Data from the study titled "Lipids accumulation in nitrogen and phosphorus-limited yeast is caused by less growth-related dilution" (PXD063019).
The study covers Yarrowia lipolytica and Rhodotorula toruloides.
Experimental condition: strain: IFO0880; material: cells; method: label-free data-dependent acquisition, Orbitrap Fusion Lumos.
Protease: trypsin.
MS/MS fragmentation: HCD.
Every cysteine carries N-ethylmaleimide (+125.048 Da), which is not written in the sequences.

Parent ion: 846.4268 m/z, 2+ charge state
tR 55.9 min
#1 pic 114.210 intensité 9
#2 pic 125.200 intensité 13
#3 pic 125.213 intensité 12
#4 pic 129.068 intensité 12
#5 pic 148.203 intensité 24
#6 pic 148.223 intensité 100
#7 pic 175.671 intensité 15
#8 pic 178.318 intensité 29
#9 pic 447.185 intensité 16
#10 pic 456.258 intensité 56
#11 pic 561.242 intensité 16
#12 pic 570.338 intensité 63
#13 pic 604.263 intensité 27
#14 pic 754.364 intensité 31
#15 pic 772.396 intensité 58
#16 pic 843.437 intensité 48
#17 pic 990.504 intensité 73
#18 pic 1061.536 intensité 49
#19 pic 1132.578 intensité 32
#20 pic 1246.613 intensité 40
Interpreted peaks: {"y4": 456.258, "y8": 772.396, "y9": 843.437, "y10": 990.504, "y11": 1061.536, "y12": 1132.578, "y13": 1246.613, "y16(2+)": 754.364}
Candidates:
#1 LAGGFNAAFAGTSAPPSR, probability 0.90
Mods: none
Molecular formula: C75H114N22O23
Precursor mass error: -2.2 ppm
Cleavages seen: 8 of 17
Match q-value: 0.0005
Order taken from the database: L1-A2, G3-F5, G11-A14, P15-R18